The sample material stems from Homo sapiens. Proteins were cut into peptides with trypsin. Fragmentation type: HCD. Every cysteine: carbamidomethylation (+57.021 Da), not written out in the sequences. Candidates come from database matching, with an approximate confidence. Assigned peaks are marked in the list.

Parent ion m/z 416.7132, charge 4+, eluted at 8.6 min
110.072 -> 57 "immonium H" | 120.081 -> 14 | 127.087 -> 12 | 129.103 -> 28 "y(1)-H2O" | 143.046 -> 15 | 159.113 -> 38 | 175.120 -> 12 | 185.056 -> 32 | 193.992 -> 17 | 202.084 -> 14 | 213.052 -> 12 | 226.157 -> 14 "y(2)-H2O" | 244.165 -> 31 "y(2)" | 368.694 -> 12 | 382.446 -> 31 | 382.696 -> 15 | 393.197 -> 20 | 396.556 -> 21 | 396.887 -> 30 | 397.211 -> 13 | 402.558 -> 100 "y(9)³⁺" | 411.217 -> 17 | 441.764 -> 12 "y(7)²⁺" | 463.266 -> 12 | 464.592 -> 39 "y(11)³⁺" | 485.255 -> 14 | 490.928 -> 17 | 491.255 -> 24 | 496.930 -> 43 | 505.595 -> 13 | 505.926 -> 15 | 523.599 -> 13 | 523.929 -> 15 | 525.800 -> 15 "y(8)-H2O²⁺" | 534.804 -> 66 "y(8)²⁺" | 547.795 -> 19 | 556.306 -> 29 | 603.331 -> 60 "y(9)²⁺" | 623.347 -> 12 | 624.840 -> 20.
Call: [+43.0058]-DNSVHWERPQKPK (highly likely)
Monoisotopic mass: 1662.8227 Da
Matched intensity: 43%
Taxon: Homo sapiens
Observed mass: 1662.824 Da